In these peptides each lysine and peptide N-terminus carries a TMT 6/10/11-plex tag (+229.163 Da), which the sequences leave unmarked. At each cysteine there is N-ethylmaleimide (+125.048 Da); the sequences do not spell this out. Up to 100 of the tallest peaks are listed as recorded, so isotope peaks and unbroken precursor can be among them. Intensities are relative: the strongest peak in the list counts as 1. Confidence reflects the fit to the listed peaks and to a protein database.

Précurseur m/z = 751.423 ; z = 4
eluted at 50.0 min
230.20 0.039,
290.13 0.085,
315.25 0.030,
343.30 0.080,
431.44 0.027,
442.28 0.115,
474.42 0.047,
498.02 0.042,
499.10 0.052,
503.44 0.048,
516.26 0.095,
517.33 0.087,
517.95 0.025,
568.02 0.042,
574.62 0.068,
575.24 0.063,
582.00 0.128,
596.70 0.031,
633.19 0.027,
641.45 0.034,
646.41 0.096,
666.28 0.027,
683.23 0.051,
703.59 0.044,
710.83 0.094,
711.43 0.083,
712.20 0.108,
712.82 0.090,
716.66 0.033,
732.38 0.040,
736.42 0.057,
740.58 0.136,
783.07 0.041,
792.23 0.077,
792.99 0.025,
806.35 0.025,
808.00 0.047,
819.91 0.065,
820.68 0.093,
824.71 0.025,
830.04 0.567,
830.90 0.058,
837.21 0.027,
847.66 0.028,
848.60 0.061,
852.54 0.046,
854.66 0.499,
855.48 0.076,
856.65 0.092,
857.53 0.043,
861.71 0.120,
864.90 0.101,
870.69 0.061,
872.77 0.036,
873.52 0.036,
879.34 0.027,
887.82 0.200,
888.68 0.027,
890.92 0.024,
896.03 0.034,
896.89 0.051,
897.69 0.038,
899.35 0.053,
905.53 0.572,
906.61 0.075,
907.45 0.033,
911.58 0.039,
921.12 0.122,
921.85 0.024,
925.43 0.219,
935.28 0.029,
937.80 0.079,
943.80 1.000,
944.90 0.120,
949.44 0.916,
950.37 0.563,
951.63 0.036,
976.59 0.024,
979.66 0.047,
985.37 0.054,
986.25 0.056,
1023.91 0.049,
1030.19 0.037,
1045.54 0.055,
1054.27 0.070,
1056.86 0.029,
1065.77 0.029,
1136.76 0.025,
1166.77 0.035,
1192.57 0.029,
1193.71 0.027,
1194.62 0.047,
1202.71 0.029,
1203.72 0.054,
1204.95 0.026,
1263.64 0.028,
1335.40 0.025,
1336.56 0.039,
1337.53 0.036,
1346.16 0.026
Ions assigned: 290.13 (y2) | 516.26 (y4) | 873.52 (y5) | 1045.54 (y7) | 1192.57 (y8) | 1263.64 (y9) | 856.65 (y13^2+) | 921.12 (y14^2+) | 854.66 (y18^3+) | 887.82 (y19^3+) | 343.30 (b1) | 442.28 (b2) | 582.00 (b6^2+) | 646.41 (b7^2+) | 830.04 (b16^3+) | 905.53 (b18^3+) | 943.80 (b19^3+) | 861.71 (b11-H2O^2+) | 315.25 (a1) | 710.83 (b8^2+ or b15^3+) | 1193.71 (y8 isotope)
Peptide: LVPKHEEEAFTAFTAKPEDR - 0.99
Modifications: only the fixed ones; Molecular formula: C128[13C]12H219N30[15N]3O39; Theoretical neutral mass: 3001.6482 Da; Bond coverage: 11 of 19; From protein: Small ribosomal subunit protein mS34 (Mrps34, Q9JIK9); Protein positions: 141-160; Observed mass: 3001.663 Da

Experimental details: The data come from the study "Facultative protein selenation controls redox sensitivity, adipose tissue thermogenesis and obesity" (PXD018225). Sample: Mus musculus. The protease here was trypsin. Instrument: LTQ Orbitrap Velos; fragmentation: CID. Fragment tolerance: 0.5 m/z.